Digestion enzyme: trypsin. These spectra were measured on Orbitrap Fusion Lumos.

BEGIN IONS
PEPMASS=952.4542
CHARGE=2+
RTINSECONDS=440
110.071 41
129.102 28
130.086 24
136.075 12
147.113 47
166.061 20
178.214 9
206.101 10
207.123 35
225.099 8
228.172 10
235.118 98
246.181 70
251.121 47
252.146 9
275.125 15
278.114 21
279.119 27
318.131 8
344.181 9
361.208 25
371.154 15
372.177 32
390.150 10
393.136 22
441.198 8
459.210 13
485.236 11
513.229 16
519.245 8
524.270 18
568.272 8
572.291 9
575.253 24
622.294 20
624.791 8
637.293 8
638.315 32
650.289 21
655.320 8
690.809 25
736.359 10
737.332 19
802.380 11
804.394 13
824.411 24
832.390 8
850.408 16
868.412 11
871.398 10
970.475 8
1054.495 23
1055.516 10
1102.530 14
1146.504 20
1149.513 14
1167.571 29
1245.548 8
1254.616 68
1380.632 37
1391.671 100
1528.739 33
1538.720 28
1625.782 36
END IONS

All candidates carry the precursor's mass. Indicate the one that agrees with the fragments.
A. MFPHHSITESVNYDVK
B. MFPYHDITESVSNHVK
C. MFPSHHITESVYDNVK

A, that is, MFPHHSITESVNYDVK. b and y ions that find a matching peak: 19 for A, 5 for B and 11 for C.

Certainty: 99%
Explained peaks:
147.113	y1 +K
246.181	y2 +V
361.208	y3 +D
524.270	y4 +Y
638.315	y5 +N
824.411	y7 +SV
1054.495	y9 +TE
1167.571	y10 +I
1254.616	y11 +S
1391.671	y12 +H
1528.739	y13 +H
1625.782	y14 +P
279.119	b2 +MF
513.229	b4 +PH
650.289	b5 +H
737.332	b6 +S
850.408	b7 +I
1380.632	b12
690.809	b12 2+
129.102	y1-H2O
130.086	y1-NH3
228.172	y2-H2O
344.181	y3-NH3
519.245	y9-NH3 2+
804.394	y14-H2O 2+
832.390	b7-H2O
1149.513	b10-H2O
575.253	b10-H2O 2+
624.791	b11-H2O 2+
251.121	a2
485.236	a4
622.294	a5
207.123	int. PH-CO
225.099	int. HS
235.118	int. PH
275.125	int. HH
278.114	int. NY
318.131	int. TES
372.177	int. PHH
459.210	int. PHHS
572.291	int. PHHSI
110.071	imm(H)
136.075	imm(Y)